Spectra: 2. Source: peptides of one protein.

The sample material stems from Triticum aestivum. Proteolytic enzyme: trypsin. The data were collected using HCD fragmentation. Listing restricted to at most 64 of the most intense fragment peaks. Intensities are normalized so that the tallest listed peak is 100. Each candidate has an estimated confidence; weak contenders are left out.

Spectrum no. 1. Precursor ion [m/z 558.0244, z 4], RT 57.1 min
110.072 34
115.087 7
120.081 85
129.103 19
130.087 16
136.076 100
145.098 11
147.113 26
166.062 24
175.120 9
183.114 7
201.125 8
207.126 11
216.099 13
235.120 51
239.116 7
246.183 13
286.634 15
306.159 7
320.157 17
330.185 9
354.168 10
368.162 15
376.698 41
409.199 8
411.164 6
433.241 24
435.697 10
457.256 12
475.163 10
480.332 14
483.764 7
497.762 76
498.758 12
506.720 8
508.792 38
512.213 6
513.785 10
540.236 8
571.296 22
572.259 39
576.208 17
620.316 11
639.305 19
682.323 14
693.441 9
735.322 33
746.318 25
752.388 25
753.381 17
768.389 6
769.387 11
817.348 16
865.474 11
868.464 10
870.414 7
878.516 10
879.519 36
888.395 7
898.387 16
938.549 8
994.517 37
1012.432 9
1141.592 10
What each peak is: imm. F 120.081, b8^2 497.762, b6^2 376.698, b8 994.517, imm. H 110.072, y7 746.318, b6 752.388, b7^2 433.241, b9^2 571.296, b5 639.305, y5 576.208, b5^2 320.157, y8 817.348, b7 865.474, y9-H2O^2 435.697, b9 1141.592, y4 475.163, internal VT 201.125, b4 540.236, b3 409.199, internal VT-H2O 183.114, internal TH 239.116, y9 888.395, y5-CH4SO 512.213, y4-CH4SO 411.164
Candidates, best first:
1) RDHMVLLEFVTAAGITHGM(+15.99)D 95%

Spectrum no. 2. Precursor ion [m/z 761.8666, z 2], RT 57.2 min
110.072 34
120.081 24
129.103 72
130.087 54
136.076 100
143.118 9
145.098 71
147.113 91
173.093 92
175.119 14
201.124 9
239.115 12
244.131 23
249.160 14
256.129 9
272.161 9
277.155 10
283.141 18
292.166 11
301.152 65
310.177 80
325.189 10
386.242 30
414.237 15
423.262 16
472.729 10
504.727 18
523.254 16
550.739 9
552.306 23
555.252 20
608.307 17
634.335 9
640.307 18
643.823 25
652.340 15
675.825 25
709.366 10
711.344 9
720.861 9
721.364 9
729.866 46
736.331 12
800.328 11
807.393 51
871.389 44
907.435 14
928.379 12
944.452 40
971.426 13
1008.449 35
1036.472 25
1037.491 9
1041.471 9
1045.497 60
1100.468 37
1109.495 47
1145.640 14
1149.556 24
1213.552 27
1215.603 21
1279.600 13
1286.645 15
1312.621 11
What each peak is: imm. Y 136.076, b2 173.093, y1 147.113, y2 310.177, y1-H2O 129.103, a2 145.098, b4 301.152, y9-CH4SO 1045.497, y1-NH3 130.087, y7-CH4SO 807.393, y9 1109.495, precursor-CH4SO^2 729.866, y7 871.389, y8-CH4SO 944.452, b11 1100.468, y8 1008.449, imm. H 110.072, a5 386.242, b12 1213.552, y12^2 675.825, b11-CH4SO 1036.472, y12-CH4SO^2 643.823, b12-CH4SO 1149.556, y4 552.306, b3 244.131, y11-CH4SO 1215.603, y9^2 555.252, y8^2 504.727, y11^2 640.307, b4-H2O 283.141, y11-CH4SO^2 608.307, y9-CH4SO^2 523.254, y3 423.262, b7 652.340, y12-CH4SO 1286.645, b5 414.237, b10-CH4SO 907.435, internal LY-CO 249.160, y11 1279.600, b10 971.426, internal TH 239.115, y2-H2O 292.166, b13-CH4SO 1312.621, y8-CH4SO^2 472.729, internal LY 277.155, b8 709.366, y13^2 711.344, b11^2 550.739, b7-H2O 634.335, internal GIT 272.161
Candidates, best first:
1) TAAGITHGM(+15.99)DELYK 99%

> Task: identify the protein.
Green fluorescent protein (GFP, P42212, Aequorea victoria).

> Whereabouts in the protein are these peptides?
RDHMVLLEFVTAAGITHGMD (215-234), TAAGITHGMDELYK (225-238).

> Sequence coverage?
covered=24; length=238 residues; coverage=10%